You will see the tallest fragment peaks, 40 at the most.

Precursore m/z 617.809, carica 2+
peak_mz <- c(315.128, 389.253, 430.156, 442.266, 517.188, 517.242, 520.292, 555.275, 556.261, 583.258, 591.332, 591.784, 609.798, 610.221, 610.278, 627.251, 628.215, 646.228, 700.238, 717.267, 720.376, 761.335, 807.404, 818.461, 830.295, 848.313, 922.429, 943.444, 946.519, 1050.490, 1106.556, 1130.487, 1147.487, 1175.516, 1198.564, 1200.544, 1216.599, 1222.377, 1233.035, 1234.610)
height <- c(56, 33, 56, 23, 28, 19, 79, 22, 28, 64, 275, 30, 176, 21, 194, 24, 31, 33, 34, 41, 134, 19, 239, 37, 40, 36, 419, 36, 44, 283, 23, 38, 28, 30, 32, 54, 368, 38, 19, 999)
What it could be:
  QC[Carbamidomethyl]QNLK[hydroxyisobutyryl]TEK | 0.20
  QC[Carbamidomethyl]QNLKTEK[hydroxyisobutyryl] | 0.20
  none of these | 0.60
Peaks accounted for under the best match: [(591.332, "y4"), (627.251, "b5-NH3"), (818.461, "y6"), (946.519, "y7"), (1106.556, "y8"), (1234.610, "p")]

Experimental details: The analysed material came from Mus musculus. Proteolysis was carried out with trypsin. The instrument used was timsTOF Pro. Peaks come from MaxQuant's processed lists, in which most multiply charged fragments are given as 1+.